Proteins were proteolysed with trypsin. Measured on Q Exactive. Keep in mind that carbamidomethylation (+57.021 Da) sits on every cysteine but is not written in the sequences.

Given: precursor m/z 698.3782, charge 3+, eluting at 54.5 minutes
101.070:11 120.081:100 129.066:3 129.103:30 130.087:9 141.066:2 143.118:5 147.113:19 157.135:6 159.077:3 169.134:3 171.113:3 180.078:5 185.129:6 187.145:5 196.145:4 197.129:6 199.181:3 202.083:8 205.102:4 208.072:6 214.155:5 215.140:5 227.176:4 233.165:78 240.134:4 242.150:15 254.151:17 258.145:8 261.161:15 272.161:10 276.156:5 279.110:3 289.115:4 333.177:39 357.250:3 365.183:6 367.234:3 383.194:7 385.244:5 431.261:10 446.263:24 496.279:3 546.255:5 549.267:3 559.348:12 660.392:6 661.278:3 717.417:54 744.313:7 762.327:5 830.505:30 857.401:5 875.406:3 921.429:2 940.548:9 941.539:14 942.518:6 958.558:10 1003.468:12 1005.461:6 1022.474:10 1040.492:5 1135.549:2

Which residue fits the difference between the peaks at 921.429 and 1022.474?
For a gap of 101.045, the match is threonine (T), with residue mass 101.048.

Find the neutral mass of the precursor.
Result 2092.113 Da; calc: (m/z − 1.00728) × 3.

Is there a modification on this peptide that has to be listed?
Nope.

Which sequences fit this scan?
1) FISNSKEDTIQLGTLIGEK [confident]

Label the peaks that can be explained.
imm Q (101.070), imm F (120.081), y1-18 (129.103), y1-17 (130.087), internal GT-18 (141.066), internal LG-28 (143.118), y1 (147.113), internal GT (159.077), internal LG (171.113), internal TI-28 (187.145), internal TI-18 (197.129), internal LI-28 (199.181), internal SN (202.083), internal IQ-28 (214.155), internal TI (215.140), internal LI (227.176), a2 (233.165), internal IQ (242.150), internal LGT-18 (254.151), y2-18 (258.145), b2 (261.161), internal LGT (272.161), y2 (276.156), internal SNS (289.115), y3 (333.177), internal LGTL (385.244), y4 (446.263), b5 (549.267), y5 (559.348), y6 (660.392), y7 (717.417), y8 (830.505), b8 (921.429), y9-18 (940.548), y9-17 (941.539), y9 (958.558), b9-17 (1005.461), b9 (1022.474)

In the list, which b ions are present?
b2, b5, b8 and b9.

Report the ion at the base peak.
The peak at m/z 120.081 is assigned to imm F, which represents the immonium ion of phenylalanine.

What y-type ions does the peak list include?
y1, y2, y3, y4, y5, y6, y7, y8 and y9.

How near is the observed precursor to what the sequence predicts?
Error in ppm: +3.6 (calculated m/z 698.3757).